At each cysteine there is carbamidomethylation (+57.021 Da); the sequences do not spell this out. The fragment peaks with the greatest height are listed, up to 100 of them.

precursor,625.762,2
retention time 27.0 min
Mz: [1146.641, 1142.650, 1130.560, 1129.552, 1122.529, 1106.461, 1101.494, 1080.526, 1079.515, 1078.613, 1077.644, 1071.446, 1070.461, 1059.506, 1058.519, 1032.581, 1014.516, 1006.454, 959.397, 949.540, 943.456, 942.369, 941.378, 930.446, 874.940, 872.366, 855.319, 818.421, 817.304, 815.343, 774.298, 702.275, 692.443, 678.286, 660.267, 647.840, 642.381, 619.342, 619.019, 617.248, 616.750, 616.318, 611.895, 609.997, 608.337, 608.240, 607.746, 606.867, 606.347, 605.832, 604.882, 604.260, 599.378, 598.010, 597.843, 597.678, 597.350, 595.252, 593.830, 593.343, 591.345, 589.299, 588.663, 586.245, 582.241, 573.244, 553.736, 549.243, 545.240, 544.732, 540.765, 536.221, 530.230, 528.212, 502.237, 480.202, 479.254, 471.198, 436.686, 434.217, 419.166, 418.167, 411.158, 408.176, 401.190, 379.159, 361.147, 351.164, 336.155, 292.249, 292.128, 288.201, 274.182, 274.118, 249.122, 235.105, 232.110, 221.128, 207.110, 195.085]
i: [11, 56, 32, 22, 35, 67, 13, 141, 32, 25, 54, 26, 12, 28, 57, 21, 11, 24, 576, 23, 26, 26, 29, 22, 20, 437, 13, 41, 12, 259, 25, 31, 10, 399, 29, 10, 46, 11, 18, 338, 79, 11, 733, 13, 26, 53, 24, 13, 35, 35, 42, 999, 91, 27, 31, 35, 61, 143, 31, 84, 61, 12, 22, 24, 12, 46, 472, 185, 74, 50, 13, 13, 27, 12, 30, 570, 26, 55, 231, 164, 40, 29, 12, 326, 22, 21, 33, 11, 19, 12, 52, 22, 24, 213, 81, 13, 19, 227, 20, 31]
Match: (+43.01)-TFSGHEDCVR 0.99
Modifications: carbamylation on the N-terminus | Monoisotopic mass: 1249.5146 Da | Explained intensity: 53% | Backbone bonds with an ion: 7 of 9 | Organism: Homo sapiens | Measured neutral mass: 1249.509 Da
Matched peaks: y8+ = 959.397; y8++ = 480.202; y9++ = 553.736; y7+ = 872.366; y5+ = 678.286; precursor-NH3++ = 617.248; y6++ = 408.176; y6+ = 815.343; y7++ = 436.686; b2-H2O+ = 274.118; y4+ = 549.243; y3+ = 434.217; y9+ = 1106.461; y8-H2O++ = 471.198; b2+ = 292.128; y9-H2O++ = 544.732; b5+ = 573.244; b3-H2O+ = 361.147; int(GH) = 195.085; b6+ = 702.275; y8-H2O+ = 941.378; b4-H2O+ = 418.167; y8-NH3+ = 942.369; b3+ = 379.159; int(FS-CO) = 207.110; int(FS) = 235.105; int(SGHE) = 411.158; b7+ = 817.304; a3+ = 351.164

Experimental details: In terms of species, the sample is from Homo sapiens. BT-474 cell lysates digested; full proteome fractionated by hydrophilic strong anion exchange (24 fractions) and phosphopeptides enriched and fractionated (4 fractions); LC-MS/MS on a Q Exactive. Recorded for this sample: strain: BT-474; material: cultured breast cancer cells; extract: full proteome, hydrophilic strong anion exchange fractionation; fraction: 10. For digestion, trypsin was used. The experiment used HCD for fragmentation.